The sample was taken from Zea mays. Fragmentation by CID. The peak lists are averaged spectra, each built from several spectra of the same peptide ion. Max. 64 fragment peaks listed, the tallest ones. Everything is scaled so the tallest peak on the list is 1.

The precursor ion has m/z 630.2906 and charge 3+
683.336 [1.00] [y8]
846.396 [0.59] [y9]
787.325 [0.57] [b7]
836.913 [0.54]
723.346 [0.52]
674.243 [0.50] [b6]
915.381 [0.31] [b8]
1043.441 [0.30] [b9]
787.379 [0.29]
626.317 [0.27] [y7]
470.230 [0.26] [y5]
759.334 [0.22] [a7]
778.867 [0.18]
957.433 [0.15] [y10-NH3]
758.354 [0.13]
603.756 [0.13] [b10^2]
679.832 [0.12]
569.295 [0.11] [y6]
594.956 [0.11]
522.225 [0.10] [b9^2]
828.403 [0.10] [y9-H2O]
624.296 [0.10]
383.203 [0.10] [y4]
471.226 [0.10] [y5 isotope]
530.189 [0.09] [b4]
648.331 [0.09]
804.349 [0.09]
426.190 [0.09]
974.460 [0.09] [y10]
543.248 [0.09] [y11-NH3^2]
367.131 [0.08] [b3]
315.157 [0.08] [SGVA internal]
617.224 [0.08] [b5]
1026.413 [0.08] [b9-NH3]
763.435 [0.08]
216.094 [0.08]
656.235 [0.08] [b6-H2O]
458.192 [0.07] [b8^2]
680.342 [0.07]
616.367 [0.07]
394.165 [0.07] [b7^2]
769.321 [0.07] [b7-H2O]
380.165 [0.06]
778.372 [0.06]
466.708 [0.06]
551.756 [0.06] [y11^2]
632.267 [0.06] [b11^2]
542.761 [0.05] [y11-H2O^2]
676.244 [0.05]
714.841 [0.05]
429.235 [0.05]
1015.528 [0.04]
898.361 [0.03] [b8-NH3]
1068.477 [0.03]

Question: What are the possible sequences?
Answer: DHNYSGLQQYGGVSGVAH (prob. 99%)

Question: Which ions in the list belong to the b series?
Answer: b3, b4, b5, b6, b7, b8, b9, b10 and b11.